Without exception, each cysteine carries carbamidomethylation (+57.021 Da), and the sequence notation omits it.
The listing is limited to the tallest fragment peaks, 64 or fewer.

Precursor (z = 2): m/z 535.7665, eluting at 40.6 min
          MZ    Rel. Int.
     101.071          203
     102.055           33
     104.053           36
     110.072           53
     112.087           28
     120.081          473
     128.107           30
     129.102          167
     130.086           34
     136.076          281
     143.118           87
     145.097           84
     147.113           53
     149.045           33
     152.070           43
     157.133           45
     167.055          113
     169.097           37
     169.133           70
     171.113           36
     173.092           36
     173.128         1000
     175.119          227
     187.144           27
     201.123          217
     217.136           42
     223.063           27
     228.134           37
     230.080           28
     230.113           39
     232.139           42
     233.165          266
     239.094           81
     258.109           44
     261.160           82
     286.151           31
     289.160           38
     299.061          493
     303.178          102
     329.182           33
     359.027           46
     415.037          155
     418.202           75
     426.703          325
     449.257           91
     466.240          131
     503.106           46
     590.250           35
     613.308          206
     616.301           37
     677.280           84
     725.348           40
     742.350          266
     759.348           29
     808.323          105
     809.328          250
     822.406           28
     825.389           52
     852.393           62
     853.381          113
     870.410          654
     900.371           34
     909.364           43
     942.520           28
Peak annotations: y_1+ (175.119); y_2+ (303.178); y_3+ (466.240); y_4+ (613.308); y_5+ (742.350); y_6+ (870.410); b_2+ (201.123); b_3+ (329.182); y_2-NH3+ (286.151); y_6-H2O+ (852.393); y_6-NH3+ (853.381); y_6-H2O++ (426.703); a_2+ (173.128); VQ internal (228.134); QE-CO internal (230.113); QE internal (258.109); Imm-Q (101.071); Imm-E (102.055); Imm-R-NH3 (112.087); Imm-F (120.081); Imm-Y (136.076)
Candidates:
1. TVQEFYQR: 99%
Molecular formula: C48H71N13O15
Theoretical neutral mass: 1069.5193 Da
Bond coverage: 6 of 7
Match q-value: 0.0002
Neutral mass: 1069.518 Da
Order taken from the database: T1-V2

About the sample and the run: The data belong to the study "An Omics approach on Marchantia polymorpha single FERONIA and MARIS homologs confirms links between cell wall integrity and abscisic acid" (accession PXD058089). The biological source of the sample is Marchantia polymorpha. The sample: run type: fraction series; material: thallus with rhizoids; pooled conditions: Tak-1, Tak-2, Mpfer-1, Mpmri-1; extract: strong cation exchange fractionation; fraction: SCX fraction 7. Protease: trypsin. Note that the data were acquired on Q Exactive Plus with HCD fragmentation.